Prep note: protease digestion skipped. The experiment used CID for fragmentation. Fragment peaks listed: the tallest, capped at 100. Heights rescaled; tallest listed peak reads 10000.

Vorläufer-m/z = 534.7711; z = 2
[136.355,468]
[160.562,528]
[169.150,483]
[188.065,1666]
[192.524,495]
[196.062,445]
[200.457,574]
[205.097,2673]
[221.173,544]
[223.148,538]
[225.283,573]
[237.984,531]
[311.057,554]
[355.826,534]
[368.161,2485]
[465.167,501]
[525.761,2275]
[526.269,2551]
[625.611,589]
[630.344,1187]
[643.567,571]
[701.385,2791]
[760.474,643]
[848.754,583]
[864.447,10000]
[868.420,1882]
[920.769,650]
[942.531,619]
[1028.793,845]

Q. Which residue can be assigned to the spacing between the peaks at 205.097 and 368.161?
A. Here the gap is 163.064, a match for tyrosine (Y) with its residue mass of 163.063.

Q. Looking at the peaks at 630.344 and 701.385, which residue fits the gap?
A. A difference of 71.041 is observed; it matches alanine (A), residue mass 71.037.

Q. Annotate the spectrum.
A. {"205.097": "y1", "368.161": "y2", "630.344": "b6", "701.385": "b7", "864.447": "b8", "868.420": "y7"}

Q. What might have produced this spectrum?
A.
#1 ISEKTAAYW | 98%

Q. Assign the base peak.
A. The peak at m/z 864.447 comes from b8, that is, the first 8 residues (ISEKTAAY), charge 1+.

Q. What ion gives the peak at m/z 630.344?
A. m/z 630.344: b6, the first 6 residues (ISEKTA), charge 1+.

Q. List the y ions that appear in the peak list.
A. y1, y2 and y7.

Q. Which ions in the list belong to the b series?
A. b6, b7 and b8.